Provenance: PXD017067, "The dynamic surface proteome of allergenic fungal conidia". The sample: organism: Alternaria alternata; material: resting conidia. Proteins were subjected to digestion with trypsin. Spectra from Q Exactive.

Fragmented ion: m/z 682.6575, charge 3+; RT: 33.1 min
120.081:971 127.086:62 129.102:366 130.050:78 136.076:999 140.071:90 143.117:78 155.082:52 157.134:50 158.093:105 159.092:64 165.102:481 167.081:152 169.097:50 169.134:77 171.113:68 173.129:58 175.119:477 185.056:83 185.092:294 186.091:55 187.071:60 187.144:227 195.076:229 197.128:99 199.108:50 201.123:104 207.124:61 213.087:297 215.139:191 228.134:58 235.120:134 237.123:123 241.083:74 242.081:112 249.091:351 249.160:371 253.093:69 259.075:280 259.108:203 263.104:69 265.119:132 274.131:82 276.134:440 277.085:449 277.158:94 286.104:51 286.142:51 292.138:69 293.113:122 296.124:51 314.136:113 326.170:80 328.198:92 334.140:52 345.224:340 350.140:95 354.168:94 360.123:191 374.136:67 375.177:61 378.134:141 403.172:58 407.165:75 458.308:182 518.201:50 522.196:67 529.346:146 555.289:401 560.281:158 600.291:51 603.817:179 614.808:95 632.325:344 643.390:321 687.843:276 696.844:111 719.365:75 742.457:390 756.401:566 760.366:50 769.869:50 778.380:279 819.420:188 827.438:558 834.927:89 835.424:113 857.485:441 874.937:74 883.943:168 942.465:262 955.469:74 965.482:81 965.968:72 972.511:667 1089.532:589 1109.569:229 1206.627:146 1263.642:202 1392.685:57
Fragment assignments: [(175.12, "y1"), (345.22, "y3"), (458.31, "y4"), (529.35, "y5"), (643.39, "y6"), (742.46, "y7"), (857.49, "y8"), (972.51, "y9"), (1109.57, "y10"), (555.29, "y10²⁺"), (1206.63, "y11"), (603.82, "y11²⁺"), (1263.64, "y12"), (632.33, "y12²⁺"), (1392.69, "y13"), (696.84, "y13²⁺"), (778.38, "y14²⁺"), (834.93, "y15²⁺"), (277.09, "b2"), (378.13, "b3"), (158.09, "y1-NH3"), (328.20, "y3-NH3"), (687.84, "y13-H2O²⁺"), (769.87, "y14-NH3²⁺"), (213.09, "b2-CH4SO"), (259.08, "b2-H2O"), (314.14, "b3-CH4SO"), (360.12, "b3-H2O"), (249.09, "a2"), (350.14, "a3"), (127.09, "internal GP-CO"), (143.12, "internal IG-CO"), (155.08, "internal GP"), (171.11, "internal IG"), (187.07, "internal EG"), (187.14, "internal TL-CO"), (197.13, "internal TL-H2O"), (207.12, "internal PH-CO"), (215.14, "internal TL"), (235.12, "internal PH"), (253.09, "internal HD"), (265.12, "internal YE-CO"), (292.14, "internal GPH"), (293.11, "internal YE"), (407.17, "internal GPHD"), (136.08, "immonium Y"), (835.42, "y15²⁺ isotope")]
Hits:
  M[Oxidation]ETLYEGPHDDVNAIGIR (0.99)
PTMs: oxidation on M1
Elemental formula: C87H136N24O31S
Theoretical neutral mass: 2044.9524 Da
Precursor mass error: -0.8 ppm
Explained intensity: 54%
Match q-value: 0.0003
Protein: Elongation factor 2 (AA0117_g10212, A0A177DKK1)
Neutral mass: 2044.951 Da
Residues the ladder does not order: M1-E2, G16-I17